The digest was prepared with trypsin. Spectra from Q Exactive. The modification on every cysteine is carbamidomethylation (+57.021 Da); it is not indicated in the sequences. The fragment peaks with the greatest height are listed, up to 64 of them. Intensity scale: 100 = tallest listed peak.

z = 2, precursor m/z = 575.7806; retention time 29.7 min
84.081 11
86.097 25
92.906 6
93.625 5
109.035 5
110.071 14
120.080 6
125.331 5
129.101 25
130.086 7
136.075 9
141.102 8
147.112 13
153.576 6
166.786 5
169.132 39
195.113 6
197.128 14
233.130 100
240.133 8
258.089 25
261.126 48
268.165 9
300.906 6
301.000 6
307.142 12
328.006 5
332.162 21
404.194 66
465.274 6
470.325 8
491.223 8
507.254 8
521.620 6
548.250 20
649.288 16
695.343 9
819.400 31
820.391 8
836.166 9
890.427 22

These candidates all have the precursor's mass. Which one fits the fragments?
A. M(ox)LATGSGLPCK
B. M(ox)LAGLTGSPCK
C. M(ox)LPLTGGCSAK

M(ox)LAGLTGSPCK (B). Matches among the b and y ions: 7 for A, 10 for B and 3 for C.

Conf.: very strong, 99%
Matched peaks: immonium K-NH3 (84.081); immonium L/I (86.097); y1-H2O (129.101); y1-NH3 (130.086); y1 (147.112); b2-CH4SO (197.128); a2 (233.130); int. PC (258.089); b2 (261.126); b3-CH4SO (268.165); y2 (307.142); b3 (332.162); y3 (404.194); y4 (491.223); y5 (548.250); y6 (649.288); y8 (819.400); y9 (890.427)